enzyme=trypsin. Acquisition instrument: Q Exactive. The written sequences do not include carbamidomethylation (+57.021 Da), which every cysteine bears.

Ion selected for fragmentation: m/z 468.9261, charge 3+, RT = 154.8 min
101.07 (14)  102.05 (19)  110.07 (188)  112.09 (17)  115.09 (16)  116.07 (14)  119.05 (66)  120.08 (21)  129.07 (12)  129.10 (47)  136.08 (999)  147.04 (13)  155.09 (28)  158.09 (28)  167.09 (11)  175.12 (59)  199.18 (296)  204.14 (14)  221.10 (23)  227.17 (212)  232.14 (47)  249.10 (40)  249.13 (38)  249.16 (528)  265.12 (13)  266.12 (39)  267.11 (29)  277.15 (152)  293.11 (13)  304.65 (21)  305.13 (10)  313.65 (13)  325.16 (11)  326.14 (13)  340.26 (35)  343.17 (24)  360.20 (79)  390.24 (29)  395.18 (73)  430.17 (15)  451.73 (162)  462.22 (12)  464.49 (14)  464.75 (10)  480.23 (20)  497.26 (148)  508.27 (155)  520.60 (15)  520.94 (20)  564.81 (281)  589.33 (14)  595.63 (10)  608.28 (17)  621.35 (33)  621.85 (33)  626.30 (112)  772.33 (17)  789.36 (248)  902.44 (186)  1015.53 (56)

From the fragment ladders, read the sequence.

Precursor record: m/z 468.9261 | charge 3+ | neutral mass 1403.756 Da.

y fragments, read from the C-terminus, starting with one water and one proton (19.018):
y1 175.12: +156.10 = R
y2 232.14: +57.02 = G
y3 360.20: +128.06 = Q
y4 497.26: +137.06 = H
y5 626.30: +129.04 = E
y6 789.36: +163.06 = Y
y7 902.44: +113.08 = L/I
y8 1015.53: +113.09 = L/I
Step from the final y ion to the whole peptide (MH+): 389.23 = an unread stretch

b ions, from the N-terminus, starting at a proton (1.007):
b2 277.15: +276.14 = a mass that would fit L/I + Y
b3 390.24: +113.09 = L/I

The steps fix {276.14}LLLYEHQGR, where a mass stands for residues that they leave open. Any L could be I.

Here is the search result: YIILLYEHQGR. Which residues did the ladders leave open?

Gap 276.14 -> YI (276.147)
Whole peptide: calculated 1403.756 Da, measured 1403.756.

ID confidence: 99%
Ion assignments:
mz,ion
175.12,y1
232.14,y2
360.20,y3
497.26,y4
249.13,y4²⁺
626.30,y5
313.65,y5²⁺
789.36,y6
395.18,y6²⁺
902.44,y7
451.73,y7²⁺
1015.53,y8
508.27,y8²⁺
564.81,y9²⁺
621.35,y10²⁺
277.15,b2
390.24,b3
158.09,y1-NH3
343.17,y3-NH3
480.23,y4-NH3
608.28,y5-H2O
304.65,y5-H2O²⁺
772.33,y6-NH3
249.16,a2
199.18,II-CO internal
227.17,II internal
249.10,EH-H2O internal
265.12,YE-CO internal
266.12,HQ internal
267.11,EH internal
293.11,YE internal
340.26,IIL internal
430.17,YEH internal
101.07,Imm-Q
102.05,Imm-E
110.07,Imm-H
112.09,Imm-R-NH3
136.08,Imm-Y
621.85,y10²⁺ isotope